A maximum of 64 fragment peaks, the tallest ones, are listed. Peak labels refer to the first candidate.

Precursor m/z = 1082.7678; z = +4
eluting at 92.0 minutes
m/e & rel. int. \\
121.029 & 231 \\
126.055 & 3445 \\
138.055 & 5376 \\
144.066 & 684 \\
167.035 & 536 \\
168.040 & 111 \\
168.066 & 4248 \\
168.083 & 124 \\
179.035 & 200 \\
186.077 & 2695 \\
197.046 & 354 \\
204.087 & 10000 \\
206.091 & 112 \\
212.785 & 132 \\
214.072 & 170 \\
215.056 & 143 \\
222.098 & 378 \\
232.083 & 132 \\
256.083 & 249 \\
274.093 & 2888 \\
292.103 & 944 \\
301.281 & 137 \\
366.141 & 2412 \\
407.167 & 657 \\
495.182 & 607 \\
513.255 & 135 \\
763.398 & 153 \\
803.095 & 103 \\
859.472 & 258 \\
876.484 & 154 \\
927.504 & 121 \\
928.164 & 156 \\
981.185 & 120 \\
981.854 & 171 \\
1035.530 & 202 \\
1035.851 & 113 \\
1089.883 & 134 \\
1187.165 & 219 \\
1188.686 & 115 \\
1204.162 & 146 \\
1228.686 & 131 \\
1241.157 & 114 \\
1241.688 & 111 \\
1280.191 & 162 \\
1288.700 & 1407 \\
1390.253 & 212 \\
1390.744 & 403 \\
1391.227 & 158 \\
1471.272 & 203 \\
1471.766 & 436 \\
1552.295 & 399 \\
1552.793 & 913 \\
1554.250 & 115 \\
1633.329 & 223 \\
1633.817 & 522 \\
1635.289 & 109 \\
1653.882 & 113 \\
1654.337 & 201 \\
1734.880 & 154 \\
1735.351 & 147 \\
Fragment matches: none
Suggested sequence: unknown
Precursor neutral mass: 4327.042 Da

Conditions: Taxon: Homo sapiens. Recorded for this sample: material: articular cartilage; clinical group: normal (Collins grade 0-1); treatment: no treatment; time: 21 days culture; medium: low-glucose phenol red-free DMEM. Protease: trypsin. Spectra from Q Exactive HF-X, fragmentation method HCD.